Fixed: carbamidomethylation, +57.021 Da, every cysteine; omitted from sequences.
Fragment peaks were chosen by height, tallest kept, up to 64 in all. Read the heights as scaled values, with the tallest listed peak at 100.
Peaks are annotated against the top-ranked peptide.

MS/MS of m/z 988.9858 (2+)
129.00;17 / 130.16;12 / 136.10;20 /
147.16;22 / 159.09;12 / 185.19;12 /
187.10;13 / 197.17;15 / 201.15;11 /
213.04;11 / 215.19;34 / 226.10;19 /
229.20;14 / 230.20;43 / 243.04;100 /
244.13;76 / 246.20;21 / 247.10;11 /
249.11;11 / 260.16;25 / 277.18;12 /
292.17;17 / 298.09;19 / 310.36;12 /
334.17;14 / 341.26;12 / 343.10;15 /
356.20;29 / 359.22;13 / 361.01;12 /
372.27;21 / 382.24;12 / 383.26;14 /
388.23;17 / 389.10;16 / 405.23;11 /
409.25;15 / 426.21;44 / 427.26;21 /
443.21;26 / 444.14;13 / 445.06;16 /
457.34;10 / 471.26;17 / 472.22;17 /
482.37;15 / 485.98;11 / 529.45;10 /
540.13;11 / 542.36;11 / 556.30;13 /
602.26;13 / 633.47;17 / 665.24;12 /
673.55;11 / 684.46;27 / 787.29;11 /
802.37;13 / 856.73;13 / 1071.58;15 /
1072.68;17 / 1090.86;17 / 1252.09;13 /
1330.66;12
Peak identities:
ion	m/z
y_1	147.16
y_4	372.27
y_5	443.21
y_6	556.30
y_8	684.46
y_11	1071.58
y_13	1330.66
b_2	243.04
b_3	356.20
y_1-H2O	129.00
y_3-NH3	298.09
y_5-NH3	426.21
a_2	215.19
immonium Y	136.10
Possible sequences:
  LELYGACVEEEGALAGAPK [99%]
Modifications: only the fixed ones; Elemental formula: C86H137N21O30S; Monoisotopic mass: 1975.9561 Da; Precursor error: +0.5 ppm; Explained intensity: 34%; Backbone bonds with an ion: 9 of 18; Protein: Rhotekin (Rtkn, Q6V7V2); Residues: 180-198; Residues the ladder does not order: L1-E2, Y4-A6, C7-V8, G12-A13, G16-P18

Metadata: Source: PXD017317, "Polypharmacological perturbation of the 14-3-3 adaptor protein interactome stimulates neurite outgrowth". Organism of origin: Rattus norvegicus. Proteolysis was carried out with trypsin. The spectra were recorded on Orbitrap Fusion. MS2 resolution: low (0.5 m/z tolerance).